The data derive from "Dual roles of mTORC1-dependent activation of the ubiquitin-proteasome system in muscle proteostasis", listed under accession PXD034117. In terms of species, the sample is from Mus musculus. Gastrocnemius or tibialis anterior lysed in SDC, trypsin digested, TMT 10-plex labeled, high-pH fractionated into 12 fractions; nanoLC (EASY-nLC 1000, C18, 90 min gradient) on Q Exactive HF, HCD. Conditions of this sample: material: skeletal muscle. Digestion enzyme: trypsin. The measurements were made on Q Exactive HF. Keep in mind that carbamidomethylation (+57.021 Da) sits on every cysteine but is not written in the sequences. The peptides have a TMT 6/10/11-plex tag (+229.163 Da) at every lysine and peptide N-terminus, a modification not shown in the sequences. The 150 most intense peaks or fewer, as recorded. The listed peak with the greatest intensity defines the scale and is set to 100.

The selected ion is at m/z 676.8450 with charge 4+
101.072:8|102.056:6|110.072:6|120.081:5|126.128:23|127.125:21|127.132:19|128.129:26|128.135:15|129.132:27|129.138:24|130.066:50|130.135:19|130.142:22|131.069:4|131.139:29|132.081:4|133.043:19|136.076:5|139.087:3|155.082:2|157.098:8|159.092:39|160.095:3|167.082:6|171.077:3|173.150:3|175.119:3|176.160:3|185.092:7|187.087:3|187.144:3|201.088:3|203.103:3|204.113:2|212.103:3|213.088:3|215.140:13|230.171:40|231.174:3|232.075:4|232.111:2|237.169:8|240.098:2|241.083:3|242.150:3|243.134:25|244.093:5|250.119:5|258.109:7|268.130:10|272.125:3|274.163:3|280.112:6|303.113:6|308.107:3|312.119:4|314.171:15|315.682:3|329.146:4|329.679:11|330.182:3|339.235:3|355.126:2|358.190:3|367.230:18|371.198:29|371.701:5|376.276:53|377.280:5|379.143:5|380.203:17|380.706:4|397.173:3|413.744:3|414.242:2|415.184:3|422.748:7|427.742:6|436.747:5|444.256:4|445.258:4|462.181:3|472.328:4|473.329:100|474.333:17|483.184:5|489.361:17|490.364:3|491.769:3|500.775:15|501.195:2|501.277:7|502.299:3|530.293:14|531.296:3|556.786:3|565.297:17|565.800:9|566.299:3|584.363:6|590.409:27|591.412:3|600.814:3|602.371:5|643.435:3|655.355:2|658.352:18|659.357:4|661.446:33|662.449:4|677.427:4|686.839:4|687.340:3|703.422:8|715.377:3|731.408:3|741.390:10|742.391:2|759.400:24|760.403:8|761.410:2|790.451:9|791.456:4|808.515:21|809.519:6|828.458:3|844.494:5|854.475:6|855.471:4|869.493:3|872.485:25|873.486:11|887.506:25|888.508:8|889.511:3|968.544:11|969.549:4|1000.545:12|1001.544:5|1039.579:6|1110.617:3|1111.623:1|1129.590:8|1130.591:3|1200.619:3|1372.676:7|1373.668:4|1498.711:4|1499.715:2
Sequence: HYQTIQEAGDWCVPSTEPK
How sure: 99%
PTMs: only the fixed ones | Matched intensity: 72% | Bond coverage: 15 of 18 | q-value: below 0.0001
Fragment assignments:
m/z 376.276: y1
m/z 473.329: y2
m/z 237.169: y2++
m/z 602.371: y3
m/z 703.422: y4
m/z 790.451: y5
m/z 887.506: y6
m/z 444.256: y6++
m/z 367.230: b1
m/z 530.293: b2
m/z 658.352: b3
m/z 329.679: b3++
m/z 759.400: b4
m/z 380.203: b4++
m/z 872.485: b5
m/z 436.747: b5++
m/z 1000.545: b6
m/z 500.775: b6++
m/z 1129.590: b7
m/z 565.297: b7++
m/z 1200.619: b8
m/z 600.814: b8++
m/z 1372.676: b10
m/z 686.839: b10++
m/z 584.363: y3-H2O
m/z 869.493: y6-H2O
m/z 741.390: b4-H2O
m/z 371.198: b4-H2O++
m/z 854.475: b5-H2O
m/z 427.742: b5-H2O++
m/z 491.769: b6-H2O++
m/z 556.786: b7-NH3++
m/z 339.235: a1
m/z 502.299: a2
m/z 731.408: a4
m/z 844.494: a5
m/z 157.098: internal PS-CO
m/z 167.082: internal PS-H2O
m/z 185.092: internal PS
m/z 187.144: internal TI-CO
m/z 201.088: internal EA
m/z 215.140: internal TI
m/z 240.098: internal QE-H2O
m/z 242.150: internal IQ
m/z 244.093: internal AGD
m/z 258.109: internal QE
m/z 329.146: internal QEA
m/z 415.184: internal PSTE
m/z 101.072: immonium Q
m/z 102.056: immonium E
m/z 110.072: immonium H
m/z 133.043: immonium C(cam)
m/z 136.076: immonium Y
m/z 159.092: immonium W
m/z 230.171: whole tag
m/z 126.128: tag reporter
m/z 127.125: tag reporter
m/z 127.132: tag reporter
m/z 128.129: tag reporter
m/z 128.135: tag reporter
m/z 129.132: tag reporter
m/z 129.138: tag reporter
m/z 130.135: tag reporter
m/z 130.142: tag reporter
m/z 131.139: tag reporter
m/z 160.095: immonium W isotope
m/z 231.174: whole tag isotope
m/z 330.182: b3++ isotope
m/z 371.701: b4-H2O++ isotope
m/z 377.280: y1 isotope
m/z 380.706: b4++ isotope
m/z 474.333: y2 isotope
m/z 501.277: b6++ isotope
m/z 531.296: b2 isotope
m/z 565.800: b7++ isotope
m/z 566.299: b7++ 2nd isotope
m/z 659.357: b3 isotope
m/z 687.340: b10++ isotope
m/z 742.391: b4-H2O isotope
m/z 760.403: b4 isotope
m/z 761.410: b4 2nd isotope
m/z 791.456: y5 isotope
m/z 855.471: b5-H2O isotope
m/z 873.486: b5 isotope
m/z 888.508: y6 isotope
m/z 889.511: y6 2nd isotope
m/z 1001.544: b6 isotope
m/z 1130.591: b7 isotope
m/z 1373.668: b10 isotope